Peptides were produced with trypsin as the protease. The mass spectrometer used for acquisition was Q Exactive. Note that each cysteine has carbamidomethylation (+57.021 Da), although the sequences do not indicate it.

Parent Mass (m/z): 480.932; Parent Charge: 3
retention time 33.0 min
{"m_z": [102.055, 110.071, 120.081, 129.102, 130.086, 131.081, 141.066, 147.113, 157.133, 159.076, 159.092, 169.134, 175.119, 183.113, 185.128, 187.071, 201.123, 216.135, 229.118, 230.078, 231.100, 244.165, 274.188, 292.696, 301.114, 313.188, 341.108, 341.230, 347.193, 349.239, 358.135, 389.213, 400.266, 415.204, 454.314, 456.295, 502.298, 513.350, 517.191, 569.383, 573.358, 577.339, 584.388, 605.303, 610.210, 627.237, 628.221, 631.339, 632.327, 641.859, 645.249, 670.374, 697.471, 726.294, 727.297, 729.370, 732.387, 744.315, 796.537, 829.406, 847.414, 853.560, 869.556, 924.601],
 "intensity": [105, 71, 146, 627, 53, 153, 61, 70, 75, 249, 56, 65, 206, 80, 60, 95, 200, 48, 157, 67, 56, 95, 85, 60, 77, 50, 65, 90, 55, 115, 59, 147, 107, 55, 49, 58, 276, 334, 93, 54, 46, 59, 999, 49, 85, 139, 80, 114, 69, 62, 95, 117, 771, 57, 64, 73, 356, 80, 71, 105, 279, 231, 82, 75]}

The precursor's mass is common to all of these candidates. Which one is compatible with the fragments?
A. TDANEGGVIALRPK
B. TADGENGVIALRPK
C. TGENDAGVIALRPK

Answer: C (TGENDAGVIALRPK). Per candidate, the matched b and y ions number 14 for A, 14 for B and 18 for C.

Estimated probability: 99%
Assignments:
147.113,y1+
244.165,y2+
400.266,y3+
513.350,y4+
584.388,y5+
292.696,y5++
697.471,y6+
349.239,y6++
796.537,y7+
853.560,y8+
924.601,y9+
577.339,y11++
641.859,y12++
670.374,y13++
159.076,b2+
517.191,b5+
645.249,b7+
744.315,b8+
129.102,y1-H2O+
130.086,y1-NH3+
141.066,b2-H2O+
627.237,b7-H2O+
628.221,b7-NH3+
131.081,a2+
157.133,internal IA-CO
185.128,internal IA
187.071,internal GE
230.078,internal ND
301.114,internal GEN
341.230,internal ALR
358.135,internal NDAG
454.314,internal IALR
102.055,Imm-E
Likely also present: LDTELVDR (2+, m/z 480.75): y1+ 175.119, b2+ 229.118, y3+ 389.213, y4+ 502.298, y5+ 631.339, y6+ 732.387, y7+ 847.414